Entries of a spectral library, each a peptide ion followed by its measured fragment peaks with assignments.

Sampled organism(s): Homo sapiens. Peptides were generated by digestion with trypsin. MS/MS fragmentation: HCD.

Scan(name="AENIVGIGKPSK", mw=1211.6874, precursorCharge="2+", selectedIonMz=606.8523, peaks=[(101.072, 9), (102.056, 8, "Imm-E"), (110.072, 14), (118.065, 4), (120.045, 19), (120.081, 13), (129.103, 26, "y1-H2O"), (130.087, 9, "y1-NH3"), (136.076, 29), (141.102, 4), (143.117, 4, "internal GI-CO"), (146.060, 3), (147.113, 20, "y1"), (155.081, 5), (163.087, 20), (171.112, 4, "internal GI"), (173.092, 20, "a2"), (174.055, 38), (175.119, 20), (176.059, 5), (186.124, 27, "internal GK"), (187.143, 3), (200.139, 28, "internal NI-CO"), (201.087, 33, "b2"), (201.123, 5), (204.169, 4), (210.024, 3), (215.138, 5), (216.097, 5, "internal EN-CO"), (217.136, 5), (228.135, 15, "internal NI"), (234.144, 5, "y2"), (244.092, 7, "internal EN"), (245.129, 5), (249.123, 6), (274.186, 4), (278.154, 3), (287.134, 5, "a3"), (299.207, 4, "internal IGK"), (300.119, 3), (313.187, 4, "y3-H2O"), (315.130, 86, "b3"), (327.205, 8, "internal NIV"), (328.189, 3), (329.188, 4), (331.198, 42, "y3"), (338.215, 3), (339.165, 3, "internal ENI-H2O"), (356.227, 5, "internal GIGK"), (357.176, 3, "internal ENI"), (358.161, 3), (363.167, 17), (383.197, 7), (384.221, 3, "internal NIVG"), (385.167, 4), (391.234, 21), (400.220, 39, "a4"), (406.169, 4), (414.197, 5), (428.215, 33, "b4"), (455.300, 10), (459.289, 5, "y4"), (482.262, 7), (484.730, 3), (489.316, 5), (494.204, 4), (499.288, 7, "y5-NH3"), (506.816, 9, "y10^2"), (510.253, 4, "b5-NH3"), (516.314, 29, "y5"), (527.279, 6, "b5"), (567.276, 3, "b6-NH3"), (584.297, 5), (588.278, 11), (589.261, 11), (589.358, 3), (590.368, 7), (629.397, 10, "y6"), (668.400, 4), (686.420, 90, "y7"), (691.336, 11), (700.365, 3), (719.400, 6), (720.420, 8), (721.410, 5), (767.469, 3), (785.489, 100, "y8"), (898.574, 16, "y9"), (905.483, 5), (906.506, 9), (948.510, 3), (1003.491, 5), (1004.483, 5), (1012.619, 14, "y10"), (1013.599, 4), (1019.520, 8), (1020.522, 24), (1021.526, 51), (1075.513, 5), (1076.528, 11)])
Probability: 99%

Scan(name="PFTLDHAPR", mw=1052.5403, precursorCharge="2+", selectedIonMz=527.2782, peaks=[(100.327, 5), (102.055, 8), (106.274, 5), (110.072, 23, "Imm-H"), (120.081, 67, "Imm-F"), (121.767, 5), (129.103, 22), (130.087, 10), (136.076, 22), (147.113, 16), (159.093, 7), (173.092, 8), (175.119, 27, "y1"), (183.114, 8), (185.166, 10), (187.108, 6), (187.143, 8), (201.123, 12), (203.765, 33), (217.134, 99, "a2"), (220.904, 6), (221.129, 6, "internal FT-CO"), (245.129, 43, "b2"), (249.123, 14, "internal FT"), (272.171, 23, "y2"), (281.114, 13), (302.025, 11), (343.209, 12, "y3"), (346.176, 20, "b3"), (396.215, 7, "y7-H2O^2"), (405.216, 21, "y7^2"), (469.746, 14, "y8-H2O^2"), (478.751, 34, "y8^2"), (480.268, 85, "y4"), (518.270, 12, "precursor-H2O^2"), (595.294, 33, "y5"), (680.394, 10), (695.348, 7), (707.383, 8), (708.381, 31, "y6"), (809.429, 100, "y7"), (956.498, 51, "y8"), (972.223, 7)])
Probability: 99%